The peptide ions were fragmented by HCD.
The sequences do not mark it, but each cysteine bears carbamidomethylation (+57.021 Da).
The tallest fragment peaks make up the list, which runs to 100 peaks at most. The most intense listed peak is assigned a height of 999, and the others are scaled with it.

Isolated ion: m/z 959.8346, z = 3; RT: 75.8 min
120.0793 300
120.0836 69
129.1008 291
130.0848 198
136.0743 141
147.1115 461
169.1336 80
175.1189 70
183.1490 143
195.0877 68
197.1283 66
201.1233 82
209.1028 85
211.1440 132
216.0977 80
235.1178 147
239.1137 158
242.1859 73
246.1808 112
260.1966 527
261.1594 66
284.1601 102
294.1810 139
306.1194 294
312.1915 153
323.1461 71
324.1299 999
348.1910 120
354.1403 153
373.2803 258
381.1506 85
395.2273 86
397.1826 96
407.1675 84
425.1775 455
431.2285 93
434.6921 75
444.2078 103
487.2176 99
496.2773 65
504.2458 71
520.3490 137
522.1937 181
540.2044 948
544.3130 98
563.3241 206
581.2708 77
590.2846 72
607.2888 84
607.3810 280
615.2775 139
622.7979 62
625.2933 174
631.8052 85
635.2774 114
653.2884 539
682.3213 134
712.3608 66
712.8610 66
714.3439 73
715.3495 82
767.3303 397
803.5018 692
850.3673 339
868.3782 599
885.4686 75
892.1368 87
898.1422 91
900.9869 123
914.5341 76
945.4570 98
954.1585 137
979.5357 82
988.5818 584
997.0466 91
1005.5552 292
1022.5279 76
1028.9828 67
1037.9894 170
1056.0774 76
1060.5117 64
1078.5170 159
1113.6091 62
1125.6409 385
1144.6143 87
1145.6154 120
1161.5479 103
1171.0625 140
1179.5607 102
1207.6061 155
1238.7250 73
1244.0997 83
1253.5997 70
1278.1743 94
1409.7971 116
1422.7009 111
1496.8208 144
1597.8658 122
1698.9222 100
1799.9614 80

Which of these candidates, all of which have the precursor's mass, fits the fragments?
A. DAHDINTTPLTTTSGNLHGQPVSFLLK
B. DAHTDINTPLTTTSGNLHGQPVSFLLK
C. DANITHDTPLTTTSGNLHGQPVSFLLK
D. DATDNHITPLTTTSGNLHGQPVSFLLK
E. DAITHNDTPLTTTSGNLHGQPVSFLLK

The answer is B, DAHTDINTPLTTTSGNLHGQPVSFLLK.

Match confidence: firm
Explained peaks:
b3: 324.1299
b5: 540.2044
y7: 803.5018
b8: 868.3782
y9: 988.5818
b6: 653.2884
y2: 260.1966
y1: 147.1115
b4: 425.1775
b7: 767.3303
y10: 1125.6409
b8-H2O: 850.3673
immonium F: 120.0793
b3-H2O: 306.1194
y19++: 1005.5552
y1-H2O: 129.1008
y5: 607.3810
y3: 373.2803
y10++: 563.3241
y1-NH3: 130.0848
b5-H2O: 522.1937
a6: 625.2933
b20++: 1037.9894
b10: 1078.5170
internal HT: 239.1137
internal HTD: 354.1403
internal TPL: 312.1915
y14: 1496.8208
internal PL-CO: 183.1490
b23-NH3++: 1171.0625
internal TPL-H2O: 294.1810
y4: 520.3490
precursor-NH3+++: 954.1585
b13-H2O++: 682.3213
internal PL: 211.1440
y15: 1597.8658
internal SFL: 348.1910
y13: 1409.7971
b6-H2O: 635.2774
b11-H2O: 1161.5479
internal TDIN: 444.2078
b11: 1179.5607
internal PVS: 284.1601
y16: 1698.9222
internal PVSFL: 544.3130
b18++: 945.4570
a4: 397.1826
internal PVSF: 431.2285
y19-NH3++: 997.0466
b12-H2O++: 631.8052
internal AH: 209.1028
b4-H2O: 407.1675
b24-H2O++: 1244.0997
internal NT: 216.0977
y17: 1799.9614
internal PV-CO: 169.1336
y8-NH3: 914.5341
y20++: 1056.0774
b8++: 434.6921
y2-H2O: 242.1859
y11: 1238.7250
b11++: 590.2846
internal HGQ: 323.1461
internal HG: 195.0877
b20-H2O++: 1028.9828
internal FL: 261.1594
internal PV: 197.1283
b10-H2O: 1060.5117